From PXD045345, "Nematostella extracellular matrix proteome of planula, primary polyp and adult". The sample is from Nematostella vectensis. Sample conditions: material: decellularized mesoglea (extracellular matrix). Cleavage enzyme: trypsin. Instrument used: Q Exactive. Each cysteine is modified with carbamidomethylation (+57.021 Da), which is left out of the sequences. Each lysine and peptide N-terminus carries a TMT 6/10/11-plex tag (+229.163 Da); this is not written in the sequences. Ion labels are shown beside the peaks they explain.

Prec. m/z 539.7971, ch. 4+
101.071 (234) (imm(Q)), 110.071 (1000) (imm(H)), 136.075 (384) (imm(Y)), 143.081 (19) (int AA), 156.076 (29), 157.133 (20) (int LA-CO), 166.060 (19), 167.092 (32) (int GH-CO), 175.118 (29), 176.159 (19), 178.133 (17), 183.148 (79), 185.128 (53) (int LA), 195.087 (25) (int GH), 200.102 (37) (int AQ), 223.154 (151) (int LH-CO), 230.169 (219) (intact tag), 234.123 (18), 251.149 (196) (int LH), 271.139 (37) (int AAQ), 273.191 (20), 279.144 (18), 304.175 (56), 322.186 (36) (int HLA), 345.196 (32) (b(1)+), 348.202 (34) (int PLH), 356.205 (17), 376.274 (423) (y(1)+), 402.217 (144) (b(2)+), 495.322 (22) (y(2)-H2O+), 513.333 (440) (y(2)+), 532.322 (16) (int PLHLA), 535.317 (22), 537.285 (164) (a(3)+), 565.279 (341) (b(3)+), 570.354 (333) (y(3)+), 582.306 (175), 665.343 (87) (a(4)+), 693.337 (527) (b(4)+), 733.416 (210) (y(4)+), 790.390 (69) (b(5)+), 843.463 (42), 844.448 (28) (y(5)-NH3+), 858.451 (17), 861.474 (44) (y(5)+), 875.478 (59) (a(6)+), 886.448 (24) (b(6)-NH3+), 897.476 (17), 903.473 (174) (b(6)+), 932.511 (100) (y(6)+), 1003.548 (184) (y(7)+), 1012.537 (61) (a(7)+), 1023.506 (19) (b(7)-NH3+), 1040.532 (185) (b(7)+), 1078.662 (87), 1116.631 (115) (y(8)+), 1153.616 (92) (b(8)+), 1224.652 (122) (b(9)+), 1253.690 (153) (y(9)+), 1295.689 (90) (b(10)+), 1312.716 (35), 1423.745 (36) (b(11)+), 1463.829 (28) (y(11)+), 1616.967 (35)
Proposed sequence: N[Deamidated]GYQPLHLAAQYGHK [high]
PTMs: deamidation on N1; Chemical formula: C93[13C]8H152N24[15N]2O26; Error: +0.6 ppm; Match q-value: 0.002; Protein match: Uncharacterized protein (NEMVEDRAFT_v1g92292, A7RSW0); Residues: 33-47; Observed mass: 2155.159 Da